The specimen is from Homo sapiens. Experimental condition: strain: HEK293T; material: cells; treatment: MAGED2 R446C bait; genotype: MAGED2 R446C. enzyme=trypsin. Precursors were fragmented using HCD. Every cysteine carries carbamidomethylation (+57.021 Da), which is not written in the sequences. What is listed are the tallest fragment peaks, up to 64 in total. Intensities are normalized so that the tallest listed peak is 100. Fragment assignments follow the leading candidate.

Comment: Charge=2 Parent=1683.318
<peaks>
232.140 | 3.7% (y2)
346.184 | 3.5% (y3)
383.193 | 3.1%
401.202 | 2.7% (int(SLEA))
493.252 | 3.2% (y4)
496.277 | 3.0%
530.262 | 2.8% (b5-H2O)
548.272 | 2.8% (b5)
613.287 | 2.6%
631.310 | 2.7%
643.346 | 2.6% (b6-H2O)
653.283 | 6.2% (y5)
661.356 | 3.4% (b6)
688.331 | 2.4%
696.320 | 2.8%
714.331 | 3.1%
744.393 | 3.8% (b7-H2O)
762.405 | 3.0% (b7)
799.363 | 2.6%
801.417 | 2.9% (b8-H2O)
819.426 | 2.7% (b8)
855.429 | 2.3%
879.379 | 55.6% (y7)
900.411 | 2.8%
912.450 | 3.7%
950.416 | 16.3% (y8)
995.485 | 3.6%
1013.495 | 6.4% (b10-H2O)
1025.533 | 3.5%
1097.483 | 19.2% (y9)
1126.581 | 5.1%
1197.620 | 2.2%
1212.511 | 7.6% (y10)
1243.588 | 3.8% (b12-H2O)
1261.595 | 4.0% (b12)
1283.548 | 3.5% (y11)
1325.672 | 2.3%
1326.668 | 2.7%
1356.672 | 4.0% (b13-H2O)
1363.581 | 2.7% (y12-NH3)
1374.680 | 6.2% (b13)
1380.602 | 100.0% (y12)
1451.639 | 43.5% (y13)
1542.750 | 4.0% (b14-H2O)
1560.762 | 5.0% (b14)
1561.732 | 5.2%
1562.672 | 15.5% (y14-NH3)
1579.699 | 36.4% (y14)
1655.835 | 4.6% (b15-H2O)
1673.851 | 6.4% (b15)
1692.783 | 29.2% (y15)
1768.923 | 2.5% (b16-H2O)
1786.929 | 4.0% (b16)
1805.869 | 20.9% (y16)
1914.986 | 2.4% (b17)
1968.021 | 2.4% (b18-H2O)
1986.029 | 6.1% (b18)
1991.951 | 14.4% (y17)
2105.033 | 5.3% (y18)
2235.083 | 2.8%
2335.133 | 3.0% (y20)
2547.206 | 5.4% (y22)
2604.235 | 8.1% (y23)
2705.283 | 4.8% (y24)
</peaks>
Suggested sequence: FSLEALTGPDTELWLIQAPADFAPECFNGR - secure
Modified residues: only the fixed ones
Theoretical neutral mass: 3364.6074 Da
Intensity explained: 89%
Cleavages seen: 21 of 29
Precursor neutral mass: 3364.621 Da